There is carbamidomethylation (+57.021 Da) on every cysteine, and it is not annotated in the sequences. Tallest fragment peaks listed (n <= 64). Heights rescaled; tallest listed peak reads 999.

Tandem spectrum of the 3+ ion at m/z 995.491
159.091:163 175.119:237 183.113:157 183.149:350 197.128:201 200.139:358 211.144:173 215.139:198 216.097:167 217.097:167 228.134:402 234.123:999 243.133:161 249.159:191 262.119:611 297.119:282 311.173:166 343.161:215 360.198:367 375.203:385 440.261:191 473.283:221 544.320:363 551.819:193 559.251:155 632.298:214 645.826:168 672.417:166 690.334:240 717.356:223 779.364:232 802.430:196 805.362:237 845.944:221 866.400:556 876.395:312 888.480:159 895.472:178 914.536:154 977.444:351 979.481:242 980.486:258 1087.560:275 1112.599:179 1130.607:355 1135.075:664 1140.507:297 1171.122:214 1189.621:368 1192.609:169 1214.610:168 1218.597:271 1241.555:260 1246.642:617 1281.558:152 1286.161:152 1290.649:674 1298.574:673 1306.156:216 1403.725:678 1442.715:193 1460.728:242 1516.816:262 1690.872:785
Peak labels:
y1 +R 175.119
y6 690.334
y7 +D 805.362
y8 +A 876.395
y9 +T 977.444
y10 +Y 1140.507
y11 +T 1241.555
y12 +G 1298.574
b10 1087.560
b11 +M 1218.597
b13 +IE 1460.728
y12-NH3 1281.558
b13-H2O 1442.715
Top candidate: DTNLELSSKVMIELLGTYTADNACVAR (prob. 90%)
Elemental formula: C126H210N34O45S2
Theoretical neutral mass: 2983.4631 Da
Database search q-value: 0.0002
Species: Drosophila melanogaster
Precursor neutral mass: 2983.451 Da
Order not shown by the fragments: D1-V10, I12-E13, N22-A26

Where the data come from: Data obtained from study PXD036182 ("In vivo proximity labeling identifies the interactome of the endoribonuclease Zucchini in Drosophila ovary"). The sample was taken from Drosophila melanogaster. The peptides result from digestion with trypsin. Acquisition: HCD on Orbitrap Eclipse.